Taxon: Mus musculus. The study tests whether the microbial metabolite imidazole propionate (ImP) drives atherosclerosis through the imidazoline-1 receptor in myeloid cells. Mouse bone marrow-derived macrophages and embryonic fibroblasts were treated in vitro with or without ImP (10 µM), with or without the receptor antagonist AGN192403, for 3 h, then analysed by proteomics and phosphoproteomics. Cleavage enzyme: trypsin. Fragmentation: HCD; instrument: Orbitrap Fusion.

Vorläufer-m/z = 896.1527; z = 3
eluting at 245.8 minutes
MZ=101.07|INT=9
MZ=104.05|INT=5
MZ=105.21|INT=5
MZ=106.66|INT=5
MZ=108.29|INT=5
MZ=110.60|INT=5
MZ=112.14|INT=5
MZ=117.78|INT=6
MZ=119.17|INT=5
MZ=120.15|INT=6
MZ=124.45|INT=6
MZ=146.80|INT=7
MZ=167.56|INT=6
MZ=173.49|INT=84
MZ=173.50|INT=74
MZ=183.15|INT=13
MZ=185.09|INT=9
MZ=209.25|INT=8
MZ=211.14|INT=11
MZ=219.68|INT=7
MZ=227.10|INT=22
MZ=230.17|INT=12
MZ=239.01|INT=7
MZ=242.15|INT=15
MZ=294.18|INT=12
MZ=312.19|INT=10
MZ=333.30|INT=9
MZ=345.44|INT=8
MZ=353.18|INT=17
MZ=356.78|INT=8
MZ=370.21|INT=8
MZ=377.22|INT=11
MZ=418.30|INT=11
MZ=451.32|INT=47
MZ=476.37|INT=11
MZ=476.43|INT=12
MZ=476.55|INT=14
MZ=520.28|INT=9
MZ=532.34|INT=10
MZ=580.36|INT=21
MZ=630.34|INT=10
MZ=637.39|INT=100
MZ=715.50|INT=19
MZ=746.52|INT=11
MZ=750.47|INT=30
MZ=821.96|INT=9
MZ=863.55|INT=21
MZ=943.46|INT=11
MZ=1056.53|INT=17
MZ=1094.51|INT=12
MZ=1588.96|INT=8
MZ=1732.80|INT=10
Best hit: QLQVTNSGDIPEPITTEILGEK[TMTpro]
Chance of being right: 90%
Modifications: a TMTpro tag on K22 | Theoretical neutral mass: 2685.4397 Da | Precursor mass error: -1.3 ppm | Cleavages seen: 9 of 21 | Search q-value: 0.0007 | Measured neutral mass: 2685.436 Da
Marked peaks: y1 = 451.32 | y2 = 580.36 | y3 = 637.39 | y4 = 750.47 | y5 = 863.55 | b2 = 242.15 | b3 = 370.21 | b9 = 943.46 | b10 = 1056.53 | b3-NH3 = 353.18 | a1 = 101.07 | int. PIT-H2O = 294.18 | int. PIT = 312.19